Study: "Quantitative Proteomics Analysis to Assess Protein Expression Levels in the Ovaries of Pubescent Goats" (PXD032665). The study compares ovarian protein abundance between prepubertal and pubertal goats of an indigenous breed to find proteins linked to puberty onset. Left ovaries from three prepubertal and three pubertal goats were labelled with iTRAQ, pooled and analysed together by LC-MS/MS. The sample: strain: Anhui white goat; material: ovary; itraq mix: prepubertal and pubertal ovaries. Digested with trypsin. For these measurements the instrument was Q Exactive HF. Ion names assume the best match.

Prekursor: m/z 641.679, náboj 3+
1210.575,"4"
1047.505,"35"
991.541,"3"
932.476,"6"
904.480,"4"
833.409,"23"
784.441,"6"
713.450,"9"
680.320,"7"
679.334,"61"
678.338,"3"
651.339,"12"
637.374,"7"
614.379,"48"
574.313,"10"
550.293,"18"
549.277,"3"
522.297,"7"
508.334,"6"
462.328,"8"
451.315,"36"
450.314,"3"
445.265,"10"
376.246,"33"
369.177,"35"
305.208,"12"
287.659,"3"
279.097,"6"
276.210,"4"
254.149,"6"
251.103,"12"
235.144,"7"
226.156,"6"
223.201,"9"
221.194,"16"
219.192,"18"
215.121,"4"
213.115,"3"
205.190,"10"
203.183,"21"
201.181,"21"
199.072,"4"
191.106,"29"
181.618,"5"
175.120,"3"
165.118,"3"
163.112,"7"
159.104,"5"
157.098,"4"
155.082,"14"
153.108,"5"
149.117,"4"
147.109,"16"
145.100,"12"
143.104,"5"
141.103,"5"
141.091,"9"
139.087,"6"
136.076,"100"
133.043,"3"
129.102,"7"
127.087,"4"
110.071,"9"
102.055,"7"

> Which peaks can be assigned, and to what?
Imm-Y: 136.076
b3: 679.334
y2: 614.379
y1: 451.315
b7: 1047.505
internal PGVD: 369.177
b1: 376.246
b5: 833.409
b2: 550.293
internal PG: 155.082
a3: 651.339
internal DY-CO: 251.103
y7²⁺: 574.313
y3: 713.450
a2: 522.297
Imm-E: 102.055
internal GV-CO: 129.102
internal DY: 279.097
internal PGV: 254.149
b6: 932.476
a6: 904.480
internal GV: 157.098
internal PG-CO: 127.087
b8: 1210.575
y5: 991.541

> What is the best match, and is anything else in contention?
[iTRAQ8plex]-AC[Propionamide]EPGVDYVYK[iTRAQ8plex] (confidence 0.90)

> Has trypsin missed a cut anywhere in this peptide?
None.

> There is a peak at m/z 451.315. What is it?
The peak at m/z 451.315 belongs to y1, i.e. the last residue (K), charge 1+.